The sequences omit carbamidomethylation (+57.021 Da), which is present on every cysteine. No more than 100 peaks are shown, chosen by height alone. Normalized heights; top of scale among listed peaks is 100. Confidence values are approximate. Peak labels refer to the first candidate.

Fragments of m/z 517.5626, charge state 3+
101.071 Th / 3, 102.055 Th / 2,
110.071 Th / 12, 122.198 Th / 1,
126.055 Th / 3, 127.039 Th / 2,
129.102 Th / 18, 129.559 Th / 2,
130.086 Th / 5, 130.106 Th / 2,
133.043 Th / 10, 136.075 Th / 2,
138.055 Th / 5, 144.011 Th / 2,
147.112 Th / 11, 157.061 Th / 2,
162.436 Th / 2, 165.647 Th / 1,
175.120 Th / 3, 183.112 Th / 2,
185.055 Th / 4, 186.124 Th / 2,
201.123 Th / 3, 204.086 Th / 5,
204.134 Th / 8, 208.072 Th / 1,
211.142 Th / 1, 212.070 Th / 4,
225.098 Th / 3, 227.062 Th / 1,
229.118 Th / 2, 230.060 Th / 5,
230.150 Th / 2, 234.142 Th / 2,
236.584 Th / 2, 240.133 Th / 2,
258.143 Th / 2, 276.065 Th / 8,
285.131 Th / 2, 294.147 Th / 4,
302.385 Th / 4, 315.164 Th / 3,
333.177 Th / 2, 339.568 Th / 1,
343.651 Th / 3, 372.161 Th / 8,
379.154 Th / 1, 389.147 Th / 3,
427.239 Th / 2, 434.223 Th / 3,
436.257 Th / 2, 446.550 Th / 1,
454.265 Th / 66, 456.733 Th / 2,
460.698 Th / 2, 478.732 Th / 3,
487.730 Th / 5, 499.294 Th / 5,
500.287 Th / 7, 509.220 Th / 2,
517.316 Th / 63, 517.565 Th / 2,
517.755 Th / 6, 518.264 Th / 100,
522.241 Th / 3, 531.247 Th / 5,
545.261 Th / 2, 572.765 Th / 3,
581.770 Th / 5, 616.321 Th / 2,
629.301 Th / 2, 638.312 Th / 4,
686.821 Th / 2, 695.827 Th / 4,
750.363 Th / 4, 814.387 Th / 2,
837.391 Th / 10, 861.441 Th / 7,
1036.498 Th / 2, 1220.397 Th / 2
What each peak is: [(147.112, "y1"), (204.134, "y2"), (333.177, "y3"), (434.223, "y4"), (750.363, "y7"), (837.391, "y8"), (487.730, "y9++"), (531.247, "y10++"), (581.770, "y11++"), (638.312, "y12++"), (695.827, "y13++"), (276.065, "b2"), (389.147, "b3"), (129.102, "y1-H2O"), (130.086, "y1-NH3"), (186.124, "y2-H2O"), (315.164, "y3-H2O"), (545.261, "y5-NH3"), (522.241, "y10-H2O++"), (572.765, "y11-H2O++"), (629.301, "y12-H2O++"), (686.821, "y13-H2O++"), (133.043, "a1"), (517.565, "p+++"), (101.071, "Q immonium"), (102.055, "E immonium"), (110.071, "H immonium"), (130.106, "y1-H2O isotope")]
Top hit: CDLTSHSSTQTEGK (confidence 99%)
Molecular formula: C60H99N19O27S | Precursor mass error: -1.2 ppm | Share of listed intensity explained: 28% | Source protein: Glutamate receptor ionotropic, delta-1 (Grid1, Q61627) | Neutral mass: 1549.666 Da

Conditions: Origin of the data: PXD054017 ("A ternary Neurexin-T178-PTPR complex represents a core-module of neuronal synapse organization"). Species in the dataset: Mus musculus and Rattus norvegicus. Sample details: material: brain membrane fraction; treatment: none (input membranes); method: Q Exactive HF-X, HCD top25. Proteins were digested with trypsin. Ions fragmented via HCD.